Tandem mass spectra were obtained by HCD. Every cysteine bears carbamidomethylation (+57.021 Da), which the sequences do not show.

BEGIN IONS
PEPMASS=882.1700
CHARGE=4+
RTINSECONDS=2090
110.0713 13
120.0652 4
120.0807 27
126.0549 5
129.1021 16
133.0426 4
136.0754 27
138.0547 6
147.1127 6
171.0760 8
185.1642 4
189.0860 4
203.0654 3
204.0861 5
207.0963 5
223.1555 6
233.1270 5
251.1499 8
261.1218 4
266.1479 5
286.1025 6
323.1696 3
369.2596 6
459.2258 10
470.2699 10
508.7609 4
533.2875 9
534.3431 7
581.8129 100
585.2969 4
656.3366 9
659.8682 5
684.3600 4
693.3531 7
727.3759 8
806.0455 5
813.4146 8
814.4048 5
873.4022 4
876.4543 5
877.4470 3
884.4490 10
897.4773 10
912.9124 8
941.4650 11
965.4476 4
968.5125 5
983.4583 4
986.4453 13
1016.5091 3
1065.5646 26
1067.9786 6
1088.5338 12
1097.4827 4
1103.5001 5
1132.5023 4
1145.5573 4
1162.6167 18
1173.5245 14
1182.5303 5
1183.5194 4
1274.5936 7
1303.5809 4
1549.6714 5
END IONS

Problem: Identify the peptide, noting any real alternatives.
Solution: RLVGEEEAGFGECDKFFYAGTPPAGLAADSHVK [fairly confident, 90%]

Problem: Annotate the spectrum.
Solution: imm. H (110.0713); imm. F (120.0807); y(1)-H2O (129.1021); imm. C(cam) (133.0426); imm. Y (136.0754); y(1) (147.1127); internal DS (203.0654); internal PPA (266.1479); internal PPAG (323.1696); b(3) (369.2596); y(4) (470.2699); y(11)^2 (533.2875); y(12)^2 (581.8129); y(5) (585.2969); y(6) (656.3366); b(6) (684.3600); y(7) (727.3759); b(7) (813.4146); b(8) (884.4490); y(9) (897.4773); b(16)^2 (912.9124); b(9) (941.4650); y(10) (968.5125); b(17)^2 (986.4453); y(11) (1065.5646); b(18)^2 (1067.9786); b(10) (1088.5338); b(19)^2 (1103.5001); b(11) (1145.5573); y(12) (1162.6167); b(21)-H2O^2 (1173.5245); b(21)^2 (1182.5303); b(12) (1274.5936)

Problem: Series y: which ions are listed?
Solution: y1, y4, y5, y6, y7, y9, y10, y11 and y12.

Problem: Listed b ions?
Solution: b3, b6, b7, b8, b9, b10, b11, b12, b16, b17, b18, b19 and b21.

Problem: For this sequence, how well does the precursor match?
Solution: The computed m/z is 882.1740; the error is therefore -4.6 ppm.